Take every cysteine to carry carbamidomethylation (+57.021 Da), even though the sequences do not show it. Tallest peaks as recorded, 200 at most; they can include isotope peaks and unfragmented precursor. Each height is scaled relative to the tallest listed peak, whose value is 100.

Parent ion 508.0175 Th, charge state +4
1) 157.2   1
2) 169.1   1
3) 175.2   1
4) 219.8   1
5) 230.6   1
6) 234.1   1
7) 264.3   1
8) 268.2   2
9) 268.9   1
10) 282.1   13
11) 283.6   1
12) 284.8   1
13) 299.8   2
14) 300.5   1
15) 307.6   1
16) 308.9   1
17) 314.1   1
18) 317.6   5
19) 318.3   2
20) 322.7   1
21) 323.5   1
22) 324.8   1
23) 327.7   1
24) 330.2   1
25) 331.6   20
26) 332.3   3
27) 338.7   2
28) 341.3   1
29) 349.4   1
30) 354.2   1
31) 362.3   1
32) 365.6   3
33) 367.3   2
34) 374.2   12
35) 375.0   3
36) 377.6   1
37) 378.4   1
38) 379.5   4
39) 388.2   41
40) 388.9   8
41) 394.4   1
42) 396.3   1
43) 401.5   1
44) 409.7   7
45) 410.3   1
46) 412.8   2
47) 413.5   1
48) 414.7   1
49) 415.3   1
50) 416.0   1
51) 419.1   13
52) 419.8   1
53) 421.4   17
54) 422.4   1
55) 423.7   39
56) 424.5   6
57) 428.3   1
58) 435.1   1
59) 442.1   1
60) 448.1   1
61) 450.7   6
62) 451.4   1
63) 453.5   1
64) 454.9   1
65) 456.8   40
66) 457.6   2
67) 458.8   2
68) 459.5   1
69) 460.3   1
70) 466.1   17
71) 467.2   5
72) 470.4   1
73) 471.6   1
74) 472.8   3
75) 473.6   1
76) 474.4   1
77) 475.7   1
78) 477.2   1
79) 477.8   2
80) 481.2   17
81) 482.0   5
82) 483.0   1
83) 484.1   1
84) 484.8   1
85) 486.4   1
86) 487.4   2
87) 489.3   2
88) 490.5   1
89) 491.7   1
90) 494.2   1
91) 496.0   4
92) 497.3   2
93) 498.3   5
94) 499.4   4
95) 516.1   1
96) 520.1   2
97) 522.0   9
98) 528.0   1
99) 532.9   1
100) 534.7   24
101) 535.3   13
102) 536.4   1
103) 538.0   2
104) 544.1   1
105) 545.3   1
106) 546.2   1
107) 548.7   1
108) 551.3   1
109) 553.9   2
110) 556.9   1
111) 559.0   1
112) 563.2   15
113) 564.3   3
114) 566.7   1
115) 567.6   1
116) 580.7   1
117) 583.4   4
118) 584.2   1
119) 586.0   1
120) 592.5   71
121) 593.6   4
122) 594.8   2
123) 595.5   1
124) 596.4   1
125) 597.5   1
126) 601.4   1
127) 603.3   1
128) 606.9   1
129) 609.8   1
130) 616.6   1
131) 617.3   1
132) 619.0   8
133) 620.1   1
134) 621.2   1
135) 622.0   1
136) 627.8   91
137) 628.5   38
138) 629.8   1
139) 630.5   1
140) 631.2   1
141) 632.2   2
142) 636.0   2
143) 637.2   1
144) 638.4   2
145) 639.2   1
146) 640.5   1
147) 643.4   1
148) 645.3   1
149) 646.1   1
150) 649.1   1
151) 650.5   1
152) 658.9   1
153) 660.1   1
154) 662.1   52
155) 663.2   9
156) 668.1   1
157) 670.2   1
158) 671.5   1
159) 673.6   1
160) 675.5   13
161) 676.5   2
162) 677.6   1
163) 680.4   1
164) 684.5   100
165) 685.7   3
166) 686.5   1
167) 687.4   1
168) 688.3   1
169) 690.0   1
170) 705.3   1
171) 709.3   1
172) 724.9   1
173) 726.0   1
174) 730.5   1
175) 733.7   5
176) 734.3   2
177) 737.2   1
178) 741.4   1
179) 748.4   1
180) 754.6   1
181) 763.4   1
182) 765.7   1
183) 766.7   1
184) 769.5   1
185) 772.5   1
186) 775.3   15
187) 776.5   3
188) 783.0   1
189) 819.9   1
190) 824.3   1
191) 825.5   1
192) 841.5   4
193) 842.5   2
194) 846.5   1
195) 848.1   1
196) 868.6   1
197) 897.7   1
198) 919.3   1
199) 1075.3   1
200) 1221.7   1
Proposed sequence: DHNVPVIADGGISNSGHIVK
Posterior probability: 0.99
PTMs: none
Formula: C87H141N27O29
Error: +1.0 ppm
Share of listed intensity explained: 71%
Bond coverage: 9 of 19
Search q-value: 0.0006
Precursor neutral mass: 2028.041 Da
Order not shown by the fragments: D1-V4, N14-K20
Labelled peaks: 282.1 = b5++; 331.6 = b6++; 388.2 = b7++; 419.1 = y13+++; 421.4 = y8++; 423.7 = b8++; 456.8 = y14+++; 466.1 = b4+; 467.2 = b4+ 13C; 477.8 = y9++; 481.2 = b9++; 522.0 = y16+++; 534.7 = y11++; 563.2 = b5+; 564.3 = b5+ 13C; 592.5 = y12++; 619.0 = y13-H2O++ or y13-NH3++; 627.8 = y13++; 638.4 = b13++; 662.1 = b6+; 663.2 = b6+ 13C; 675.5 = y14-H2O++; 684.5 = y14++; 733.7 = y15++; 775.3 = b7+; 776.5 = b7+ 13C; 841.5 = y8+; 842.5 = y8+ 13C

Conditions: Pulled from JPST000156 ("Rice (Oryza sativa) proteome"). Biological source: Oryza sativa. Shotgun proteogenomics of undifferentiated cultured rice cells to build a proteome database that maps peptides to the rice genome and finds novel gene features. Tryptic digests were analysed unfractionated or after strong cation exchange or isoelectric focusing fractionation. Tryptic digests of cultured rice cell proteins, optionally fractionated by SCX or IEF; nanoLC-MS/MS on an LTQ Orbitrap hybrid ion trap-orbitrap. Digest: trypsin. Acquisition instrument: LTQ Orbitrap. Fragment m/z values are accurate only to about 0.5.